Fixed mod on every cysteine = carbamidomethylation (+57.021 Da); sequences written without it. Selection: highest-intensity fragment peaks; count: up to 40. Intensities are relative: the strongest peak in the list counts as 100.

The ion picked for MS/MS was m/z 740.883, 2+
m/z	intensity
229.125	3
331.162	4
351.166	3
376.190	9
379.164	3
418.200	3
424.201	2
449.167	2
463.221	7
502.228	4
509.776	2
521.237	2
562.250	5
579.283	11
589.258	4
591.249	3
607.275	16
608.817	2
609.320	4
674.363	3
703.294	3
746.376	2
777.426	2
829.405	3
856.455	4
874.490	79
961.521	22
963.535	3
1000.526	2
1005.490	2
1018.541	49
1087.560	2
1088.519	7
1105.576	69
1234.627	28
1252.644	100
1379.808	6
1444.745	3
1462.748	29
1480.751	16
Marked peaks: {"y8": 874.490, "y9 +S": 961.521, "y10 +G": 1018.541, "y10^2+": 509.776, "y11 +S": 1105.576, "y12 +F": 1252.644, "b3 +DIF": 376.190, "b4 +S": 463.221, "b6 +GS": 607.275, "b10": 1005.490, "y10-H2O": 1000.526, "y11-H2O": 1087.560, "y12-H2O": 1234.627, "y13-H2O^2+": 674.363, "b5-H2O": 502.228, "b6-H2O": 589.258, "b11-H2O": 1088.519, "a6": 579.283, "precursor": 1480.751, "int. FSGS": 379.164}
Peptide call: DIFSGSPSLTTLDK
Conf.: very strong
Elemental formula: C65H105N15O24
Theoretical neutral mass: 1479.7457 Da
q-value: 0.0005
Observed mass: 1479.751 Da

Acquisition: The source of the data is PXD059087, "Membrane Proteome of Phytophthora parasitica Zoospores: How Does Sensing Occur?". The sample was sourced from Phytophthora nicotianae. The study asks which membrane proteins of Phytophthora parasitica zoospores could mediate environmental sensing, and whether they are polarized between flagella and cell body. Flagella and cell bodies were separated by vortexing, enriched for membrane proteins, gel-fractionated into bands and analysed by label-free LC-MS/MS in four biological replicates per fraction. The sample: material: zoospore cell body membrane fraction; time: zoospore stage; medium: V8 liquid medium, then 2% water agar for 7 days, zoospores released in water; extract: membrane-enriched (Mem-PER), SDS-PAGE gel band in-gel tryptic digest. The proteins had been digested by trypsin. Data acquired on timsTOF Pro.